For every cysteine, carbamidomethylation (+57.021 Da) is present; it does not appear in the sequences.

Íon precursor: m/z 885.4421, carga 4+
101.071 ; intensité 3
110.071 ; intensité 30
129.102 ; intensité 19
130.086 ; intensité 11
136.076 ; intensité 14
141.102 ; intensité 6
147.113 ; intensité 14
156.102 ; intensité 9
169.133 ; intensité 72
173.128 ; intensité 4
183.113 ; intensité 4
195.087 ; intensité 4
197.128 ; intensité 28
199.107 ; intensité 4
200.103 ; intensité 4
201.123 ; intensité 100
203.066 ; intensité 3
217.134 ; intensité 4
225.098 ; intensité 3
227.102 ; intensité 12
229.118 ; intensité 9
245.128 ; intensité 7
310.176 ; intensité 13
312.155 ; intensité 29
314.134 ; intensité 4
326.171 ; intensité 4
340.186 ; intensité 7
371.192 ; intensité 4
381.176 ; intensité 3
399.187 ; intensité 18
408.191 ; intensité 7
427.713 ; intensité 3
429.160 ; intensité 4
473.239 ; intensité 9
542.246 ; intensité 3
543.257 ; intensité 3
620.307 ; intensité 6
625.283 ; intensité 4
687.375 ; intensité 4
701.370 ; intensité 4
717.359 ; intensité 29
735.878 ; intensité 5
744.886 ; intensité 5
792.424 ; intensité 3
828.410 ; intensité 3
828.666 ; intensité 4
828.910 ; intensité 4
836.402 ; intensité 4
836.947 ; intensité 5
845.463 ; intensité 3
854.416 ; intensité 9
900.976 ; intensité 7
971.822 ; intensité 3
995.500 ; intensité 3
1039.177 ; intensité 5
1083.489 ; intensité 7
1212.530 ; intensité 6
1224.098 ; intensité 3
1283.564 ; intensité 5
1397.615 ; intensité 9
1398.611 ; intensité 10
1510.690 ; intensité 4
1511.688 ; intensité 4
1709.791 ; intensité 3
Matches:
1. DIPVDSPELKEVLGHSIAQLNAENDHPFYYK, probability 0.90
Chemical formula: C160H240N40O51
Precursor mass error: -0.7 ppm
Protein match: Kininogen-1 (Kng1, O08677)
Organism: Mus musculus
Observed mass: 3537.739 Da
Residues whose order the peaks leave open: D1-I2, V4-I17, A18-Q19, N24-D25
Annotated peaks:
- 201.123: a2
- 169.133: internal-PV-CO
- 110.071: imm H
- 717.359: y5
- 312.155: internal-PVD
- 197.128: internal-PV
- 129.102: y1-H2O
- 399.187: internal-PVDS
- 136.076: imm Y
- 147.113: y1
- 310.176: y2
- 227.102: internal-PE
- 130.086: y1-NH3
- 1398.611: y11 13C
- 229.118: b2
- 1397.615: y11
- 854.416: y6
- 473.239: y3
- 245.128: internal-PF
- 1083.489: y8
- 408.191: internal-PFY
- 340.186: internal-PEL
- 1212.530: y9
- 620.307: y4
- 1283.564: y10
- 828.666: y29(4+) 13C
- 326.171: b3
- 200.103: internal-AQ
- 625.283: internal-PVDSPE
- 195.087: internal-GH
- 1511.688: y12 13C
- 199.107: internal-PE-CO
- 314.134: internal-SPE
- 1510.690: y12
- 429.160: internal-DSPE
- 217.134: internal-PF-CO
- 101.071: imm Q
- 542.246: y8(2+)
- 225.098: internal-HS
- 828.410: y29(4+)
- 1709.791: y14
- 427.713: y6(2+)
- 203.066: internal-DS

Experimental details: Origin (species): Mus musculus. Protein cleavage by trypsin. MS used: Q Exactive.